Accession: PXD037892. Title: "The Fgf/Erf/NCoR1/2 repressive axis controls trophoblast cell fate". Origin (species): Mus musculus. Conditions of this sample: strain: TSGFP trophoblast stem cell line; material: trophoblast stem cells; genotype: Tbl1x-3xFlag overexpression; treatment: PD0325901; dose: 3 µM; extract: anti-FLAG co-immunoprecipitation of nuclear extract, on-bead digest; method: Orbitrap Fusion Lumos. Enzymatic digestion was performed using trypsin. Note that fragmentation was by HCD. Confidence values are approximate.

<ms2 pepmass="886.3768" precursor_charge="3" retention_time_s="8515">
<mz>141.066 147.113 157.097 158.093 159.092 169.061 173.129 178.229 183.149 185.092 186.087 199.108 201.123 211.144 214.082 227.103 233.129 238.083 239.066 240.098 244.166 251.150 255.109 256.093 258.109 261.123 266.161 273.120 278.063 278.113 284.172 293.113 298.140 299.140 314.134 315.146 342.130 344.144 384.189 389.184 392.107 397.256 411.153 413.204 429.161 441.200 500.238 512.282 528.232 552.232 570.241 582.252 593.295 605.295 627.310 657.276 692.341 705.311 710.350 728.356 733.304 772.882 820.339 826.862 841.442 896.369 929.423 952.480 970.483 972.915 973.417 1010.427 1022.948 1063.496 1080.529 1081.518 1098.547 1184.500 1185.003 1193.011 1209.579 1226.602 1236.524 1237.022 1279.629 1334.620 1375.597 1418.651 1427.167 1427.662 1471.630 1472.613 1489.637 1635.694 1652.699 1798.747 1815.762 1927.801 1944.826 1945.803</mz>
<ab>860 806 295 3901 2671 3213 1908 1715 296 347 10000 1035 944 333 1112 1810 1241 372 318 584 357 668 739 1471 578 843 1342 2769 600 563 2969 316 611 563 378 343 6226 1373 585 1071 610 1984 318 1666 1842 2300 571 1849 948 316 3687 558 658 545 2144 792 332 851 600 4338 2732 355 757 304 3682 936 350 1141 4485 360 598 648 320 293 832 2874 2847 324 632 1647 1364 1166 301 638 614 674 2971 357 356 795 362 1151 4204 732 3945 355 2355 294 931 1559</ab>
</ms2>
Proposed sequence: NASPEDVEYYNC[Methylthio]QQELTDDLHK
Confidence: 99%
Chemical formula: C111H165N29O43S2; Error: +1.1 ppm; Intensity explained: 76%; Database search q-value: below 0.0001; Taxon: Mus musculus; Observed mass: 2656.109 Da
Fragment matches: 147.11 (y1) | 284.17 (y2) | 397.26 (y3) | 512.28 (y4) | 627.31 (y5) | 728.36 (y6) | 841.44 (y7) | 970.48 (y8) | 1098.55 (y9) | 1226.60 (y10) | 1375.60 (y11) | 1489.64 (y12) | 1652.70 (y13) | 826.86 (y13(2+)) | 1815.76 (y14) | 1944.83 (y15) | 972.92 (y15(2+)) | 1193.01 (y19(2+)) | 1236.52 (y20(2+)) | 186.09 (b2) | 273.12 (b3) | 266.16 (y2-18) | 710.35 (y6-18) | 952.48 (y8-18) | 1080.53 (y9-18) | 1081.52 (y9-17) | 1209.58 (y10-17) | 605.30 (y10-17(2+)) | 1471.63 (y12-18) | 1472.61 (y12-17) | 1798.75 (y14-17) | 1184.50 (y19-17(2+)) | 169.06 (b2-17) | 255.11 (b3-18) | 256.09 (b3-17) | 158.09 (a2) | 157.10 (internal SP-28) | 185.09 (internal SP) | 199.11 (internal PE-28) | 227.10 (internal PE) | 240.10 (internal QE-18) | 251.15 (internal LH) | 258.11 (internal QE) | 278.06 (internal C[Methylthio]Q) | 278.11 (internal YN) | 293.11 (internal EY) | 314.13 (internal SPE) | 342.13 (internal PED) | 344.14 (internal EDV) | 392.11 (internal NC[Methylthio]Q) | 429.16 (internal SPED) | 441.20 (internal PEDV) | 570.24 (internal PEDVE) | 733.30 (internal PEDVEY) | 973.42 (y15(2+) iso1) | 1185.00 (y19-17(2+) iso1) | 1237.02 (y20(2+) iso1)